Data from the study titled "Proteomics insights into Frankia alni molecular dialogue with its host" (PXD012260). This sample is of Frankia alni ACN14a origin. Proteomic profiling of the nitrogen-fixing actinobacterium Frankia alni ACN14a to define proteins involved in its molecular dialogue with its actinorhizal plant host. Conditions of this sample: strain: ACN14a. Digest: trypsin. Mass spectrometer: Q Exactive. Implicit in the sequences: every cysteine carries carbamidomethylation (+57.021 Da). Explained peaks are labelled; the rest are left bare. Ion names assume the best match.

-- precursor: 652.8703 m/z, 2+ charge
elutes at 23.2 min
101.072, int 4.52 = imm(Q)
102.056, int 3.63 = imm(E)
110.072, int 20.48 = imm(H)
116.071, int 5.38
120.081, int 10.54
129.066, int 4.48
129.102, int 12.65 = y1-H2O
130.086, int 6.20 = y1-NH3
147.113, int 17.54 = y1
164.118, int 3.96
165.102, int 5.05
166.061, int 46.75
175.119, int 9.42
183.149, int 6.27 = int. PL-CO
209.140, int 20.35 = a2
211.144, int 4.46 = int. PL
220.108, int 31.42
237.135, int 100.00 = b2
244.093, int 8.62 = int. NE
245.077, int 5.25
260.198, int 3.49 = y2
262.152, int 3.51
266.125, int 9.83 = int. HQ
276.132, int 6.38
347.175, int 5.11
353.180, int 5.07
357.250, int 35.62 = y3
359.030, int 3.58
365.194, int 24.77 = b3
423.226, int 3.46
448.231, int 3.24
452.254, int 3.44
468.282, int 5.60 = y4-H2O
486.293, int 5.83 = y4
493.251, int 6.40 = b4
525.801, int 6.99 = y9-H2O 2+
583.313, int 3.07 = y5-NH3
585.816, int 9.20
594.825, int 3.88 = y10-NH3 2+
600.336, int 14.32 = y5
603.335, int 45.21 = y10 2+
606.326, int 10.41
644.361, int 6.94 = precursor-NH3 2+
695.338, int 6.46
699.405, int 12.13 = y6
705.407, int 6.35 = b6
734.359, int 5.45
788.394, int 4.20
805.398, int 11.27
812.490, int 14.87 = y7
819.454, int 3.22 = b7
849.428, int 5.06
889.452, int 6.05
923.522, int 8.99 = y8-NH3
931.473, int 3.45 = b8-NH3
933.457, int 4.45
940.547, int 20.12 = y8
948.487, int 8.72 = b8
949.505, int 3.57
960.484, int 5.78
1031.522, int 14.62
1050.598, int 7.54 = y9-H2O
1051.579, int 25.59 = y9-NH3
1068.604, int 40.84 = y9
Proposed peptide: VHQQLVNEPLK
How sure: 99%
Calculated mass: 1303.7248 Da
Precursor mass error: +0.9 ppm
Intensity explained: 69%
Bonds covered: 10 of 10
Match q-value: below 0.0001
Precursor neutral mass: 1303.726 Da
Probable second peptide in the scan: FQAATGQLSNNR (2+, m/z 653.83): y1 175.119, b3 347.175, y8 889.452, y9 960.484, y10 1031.522